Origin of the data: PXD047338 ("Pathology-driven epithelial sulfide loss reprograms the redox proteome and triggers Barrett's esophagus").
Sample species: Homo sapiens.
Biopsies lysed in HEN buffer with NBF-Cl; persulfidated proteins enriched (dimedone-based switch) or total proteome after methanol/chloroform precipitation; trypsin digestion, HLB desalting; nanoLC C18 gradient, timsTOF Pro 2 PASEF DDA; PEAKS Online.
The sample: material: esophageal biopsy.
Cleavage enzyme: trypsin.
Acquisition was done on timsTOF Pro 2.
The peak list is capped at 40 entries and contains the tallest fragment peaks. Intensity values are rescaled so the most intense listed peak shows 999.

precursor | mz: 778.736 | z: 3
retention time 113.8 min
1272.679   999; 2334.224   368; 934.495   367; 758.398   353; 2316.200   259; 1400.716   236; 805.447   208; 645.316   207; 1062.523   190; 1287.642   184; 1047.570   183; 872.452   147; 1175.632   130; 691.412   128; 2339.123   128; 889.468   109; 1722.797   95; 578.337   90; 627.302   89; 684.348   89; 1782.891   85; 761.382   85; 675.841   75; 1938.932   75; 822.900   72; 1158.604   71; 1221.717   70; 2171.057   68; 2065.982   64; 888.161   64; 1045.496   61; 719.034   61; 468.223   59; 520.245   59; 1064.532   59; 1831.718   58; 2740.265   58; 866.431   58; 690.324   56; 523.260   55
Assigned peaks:
m/z 578.34: y(5)+
m/z 691.41: y(6)+
m/z 805.45: y(7)+
m/z 934.50: y(8)+
m/z 1047.57: y(9)+
m/z 1175.63: y(10)+
m/z 1272.68: y(11)+
m/z 645.32: b(6)+
m/z 758.40: b(7)+
m/z 872.45: b(8)+
m/z 1062.52: b(9)+
m/z 1287.64: b(11)+
m/z 1400.72: b(12)+
m/z 1158.60: y(10)-NH3+
m/z 627.30: b(6)-H2O+
m/z 1045.50: b(9)-NH3+
m/z 523.26: b(9)-NH3++
m/z 2171.06: b(19)-NH3+
Rank 1: KVNESSLNW[Trp->Kynurenin]PQLENIGNFIK
Reliability: good
Modified residues: oxidation to kynurenine on W9
Intensity explained: 64%
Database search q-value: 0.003
Source protein: Calponin-3 (CNN3, Q15417)
Protein positions: 72-91
Protein's organism: Homo sapiens
Observed mass: 2333.186 Da
Order not fixed by the main ion series: K1-S6, G16-K20